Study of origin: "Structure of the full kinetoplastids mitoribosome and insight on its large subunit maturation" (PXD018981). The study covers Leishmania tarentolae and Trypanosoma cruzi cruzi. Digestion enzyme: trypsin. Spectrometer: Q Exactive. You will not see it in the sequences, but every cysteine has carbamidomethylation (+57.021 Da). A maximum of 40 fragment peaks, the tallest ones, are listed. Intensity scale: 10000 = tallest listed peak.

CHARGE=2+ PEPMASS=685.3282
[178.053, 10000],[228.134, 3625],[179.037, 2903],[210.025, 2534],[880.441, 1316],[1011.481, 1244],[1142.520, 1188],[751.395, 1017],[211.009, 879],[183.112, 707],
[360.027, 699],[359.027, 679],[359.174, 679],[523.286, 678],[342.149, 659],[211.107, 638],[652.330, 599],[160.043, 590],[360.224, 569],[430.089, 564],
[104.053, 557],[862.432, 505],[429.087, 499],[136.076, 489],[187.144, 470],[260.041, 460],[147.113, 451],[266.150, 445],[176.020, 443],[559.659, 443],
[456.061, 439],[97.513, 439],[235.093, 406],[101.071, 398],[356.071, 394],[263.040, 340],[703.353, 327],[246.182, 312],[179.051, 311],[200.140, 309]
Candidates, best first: {"LNMMEVEYNVK": 0.99}
PTMs: none
Molecular formula: C59H96N14O19S2
Explained intensity: 37%
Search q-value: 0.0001
Neutral mass: 1368.642 Da
Order not fixed by the main ion series: L1-N2
Peak identities:
147.113,y1
246.182,y2
360.224,y3
523.286,y4
652.330,y5
751.395,y6
880.441,y7
1011.481,y8
1142.520,y9
228.134,b2
359.174,b3
862.432,y7-H2O
211.107,b2-NH3
342.149,b3-NH3
200.140,a2
104.053,Imm-M
136.076,Imm-Y